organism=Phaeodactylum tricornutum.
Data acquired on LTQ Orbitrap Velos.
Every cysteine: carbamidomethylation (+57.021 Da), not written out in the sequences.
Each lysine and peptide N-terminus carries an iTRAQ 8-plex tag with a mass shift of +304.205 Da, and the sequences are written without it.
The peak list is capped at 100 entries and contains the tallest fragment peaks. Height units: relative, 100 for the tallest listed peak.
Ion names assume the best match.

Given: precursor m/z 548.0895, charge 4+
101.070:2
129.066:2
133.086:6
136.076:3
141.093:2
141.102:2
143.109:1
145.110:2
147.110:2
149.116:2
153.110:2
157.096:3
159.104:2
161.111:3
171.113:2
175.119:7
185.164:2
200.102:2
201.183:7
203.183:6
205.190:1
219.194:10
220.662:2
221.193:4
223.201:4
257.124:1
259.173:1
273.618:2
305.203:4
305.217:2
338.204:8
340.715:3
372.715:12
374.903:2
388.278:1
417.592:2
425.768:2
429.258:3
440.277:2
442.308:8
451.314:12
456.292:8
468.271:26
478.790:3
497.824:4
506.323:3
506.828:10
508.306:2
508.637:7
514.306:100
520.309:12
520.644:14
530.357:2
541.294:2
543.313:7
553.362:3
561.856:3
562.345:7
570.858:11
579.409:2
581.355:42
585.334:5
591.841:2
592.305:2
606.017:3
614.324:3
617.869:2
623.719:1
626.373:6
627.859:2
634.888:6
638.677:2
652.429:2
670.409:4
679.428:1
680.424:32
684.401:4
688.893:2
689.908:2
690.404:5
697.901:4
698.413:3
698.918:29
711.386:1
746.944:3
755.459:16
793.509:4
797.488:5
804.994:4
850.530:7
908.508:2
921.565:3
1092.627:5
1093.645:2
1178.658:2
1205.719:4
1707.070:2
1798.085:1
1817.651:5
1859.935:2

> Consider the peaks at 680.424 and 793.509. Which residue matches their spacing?
Subtraction gives 113.085, which matches the residue mass of leucine or isoleucine (L/I) (113.084).

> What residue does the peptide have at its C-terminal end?
Lysine [K].

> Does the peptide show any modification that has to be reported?
No modification to report.

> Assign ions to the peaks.
immonium Q = 101.070, int. GA = 129.066, immonium Y = 136.076, int. LG = 171.113, int. AQ = 200.102, int. QQ = 257.124, a1 = 440.277, y2^2 = 442.308, y1 = 451.314, b1 = 468.271, y3-H2O^2 = 497.824, y3^2 = 506.828, a2 = 553.362, y4-H2O^2 = 561.856, y4-NH3^2 = 562.345, y4^2 = 570.858, b2 = 581.355, y5-NH3^2 = 626.373, y5^2 = 634.888, a3 = 652.429, y6^2 = 670.409, b3 = 680.424, y7-H2O^2 = 689.908, y7-NH3^2 = 690.404, y7^2 = 698.918, y8-NH3^2 = 746.944, y8^2 = 755.459, b4 = 793.509, y9^2 = 804.994, b5 = 850.530, b6 = 921.565

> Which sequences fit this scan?
YIVLGAQQEKK (very strong)